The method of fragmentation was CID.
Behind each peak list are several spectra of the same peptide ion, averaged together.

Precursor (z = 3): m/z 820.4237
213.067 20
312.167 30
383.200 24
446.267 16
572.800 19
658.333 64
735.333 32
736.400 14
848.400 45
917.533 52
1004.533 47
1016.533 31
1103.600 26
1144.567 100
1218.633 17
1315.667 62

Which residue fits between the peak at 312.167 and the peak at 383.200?
The interval measures 71.033 and matches alanine (A), residue mass 71.037.

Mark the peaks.
446.267 (y4) | 917.533 (y8) | 1004.533 (y9 +S) | 1103.600 (y10 +V) | 1218.633 (y11 +D) | 1315.667 (y12 +P) | 658.333 (y12^2) | 312.167 (b3 +Q[Gln->pyro-Glu]SL) | 383.200 (b4 +A) | 735.333 (b7 +QSH) | 848.400 (b8 +L) | 1016.533 (b10 +PA) | 1144.567 (b11 +Q) | 572.800 (b11^2)

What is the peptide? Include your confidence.
Q[Gln->pyro-Glu]SLAQSHLPAQPDVSPNIFEAVK, probability 99%

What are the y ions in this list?
y4, y8, y9, y10, y11 and y12.

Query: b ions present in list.
b3, b4, b7, b8, b10 and b11.